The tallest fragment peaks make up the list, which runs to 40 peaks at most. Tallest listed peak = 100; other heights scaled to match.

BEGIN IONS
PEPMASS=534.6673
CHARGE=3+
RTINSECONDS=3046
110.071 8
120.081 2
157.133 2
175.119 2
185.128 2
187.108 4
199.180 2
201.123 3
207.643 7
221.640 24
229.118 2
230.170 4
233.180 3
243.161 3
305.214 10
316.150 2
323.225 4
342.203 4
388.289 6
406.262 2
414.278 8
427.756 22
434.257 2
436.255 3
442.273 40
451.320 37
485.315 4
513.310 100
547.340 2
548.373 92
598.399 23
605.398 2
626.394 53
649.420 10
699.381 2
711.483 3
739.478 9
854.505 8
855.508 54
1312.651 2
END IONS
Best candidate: (+304.21)-HALLDVTPK(+304.21), almost certain, 99%
PTMs: a TMTpro tag on the N-terminus and a TMTpro tag on K9
Share of listed intensity explained: 82%
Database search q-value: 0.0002
Residues the ladder does not order: none
Fragment annotation: y1 451.320 | y2 548.373 | y3 649.420 | b1 442.273 | b1(2+) 221.640 | b2 513.310 | b3 626.394 | b4 739.478 | b5 854.505 | b5(2+) 427.756 | a1 414.278 | a2 485.315 | a3 598.399 | a4 711.483 | int AL-28 157.133 | int AL 185.128 | int VT 201.123 | int LD 229.118 | int DVT 316.150 | int LLD 342.203 | imm H 110.071 | intact tag 305.214

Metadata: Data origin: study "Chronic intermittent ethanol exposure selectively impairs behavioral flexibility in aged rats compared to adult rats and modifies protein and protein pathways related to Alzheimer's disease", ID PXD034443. The sample was taken from Rattus norvegicus. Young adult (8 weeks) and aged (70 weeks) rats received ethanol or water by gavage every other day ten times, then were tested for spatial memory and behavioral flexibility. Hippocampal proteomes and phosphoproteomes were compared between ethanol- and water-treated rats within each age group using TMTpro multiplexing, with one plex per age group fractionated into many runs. The sample: material: hippocampus; time: aged (70 weeks old at start); tmt mix: ethanol gavage and water gavage rats; fraction: 10. The protein sample was treated with trypsin for digestion. The data come from Q Exactive HF.